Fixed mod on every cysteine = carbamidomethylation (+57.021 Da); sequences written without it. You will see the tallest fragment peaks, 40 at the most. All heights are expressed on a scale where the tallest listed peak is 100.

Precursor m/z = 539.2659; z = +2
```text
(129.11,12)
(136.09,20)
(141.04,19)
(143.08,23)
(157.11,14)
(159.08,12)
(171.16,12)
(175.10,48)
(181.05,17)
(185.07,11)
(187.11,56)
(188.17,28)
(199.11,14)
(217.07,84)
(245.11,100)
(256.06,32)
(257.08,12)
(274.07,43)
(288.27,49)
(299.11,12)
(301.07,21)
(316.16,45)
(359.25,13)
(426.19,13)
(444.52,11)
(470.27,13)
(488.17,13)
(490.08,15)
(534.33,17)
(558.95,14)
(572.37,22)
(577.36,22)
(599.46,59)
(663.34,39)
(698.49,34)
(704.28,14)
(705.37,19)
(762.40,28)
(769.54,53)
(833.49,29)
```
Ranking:
#1 DEAVEM[Oxidation]IVR - 99%
Modifications: oxidation on M6; Formula: C44H76N12O17S; Precursor error: +0.0 ppm; Share of listed intensity explained: 45%; Source protein: Threonine--tRNA ligase (thrS, A0QWG2); Position in protein: 655-663; Neutral mass: 1076.517 Da; Order not fixed by the main ion series: D1-E2, M6-I7
What each peak is: 157.11 y1-H2O, 175.10 y1, 217.07 a2, 245.11 b2, 274.07 y2, 288.27 a3, 316.16 b3, 534.33 y4, 663.34 y5, 762.40 y6, 833.49 y7

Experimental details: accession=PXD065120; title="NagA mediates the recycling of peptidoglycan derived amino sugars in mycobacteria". The analysed material came from Mycolicibacterium smegmatis. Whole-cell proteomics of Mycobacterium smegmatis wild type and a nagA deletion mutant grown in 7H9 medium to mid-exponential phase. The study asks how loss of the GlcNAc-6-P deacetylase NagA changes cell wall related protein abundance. Enzymatic digestion was performed using trypsin. Instrument: Orbitrap Fusion. Fragment m/z values are accurate only to about 0.5.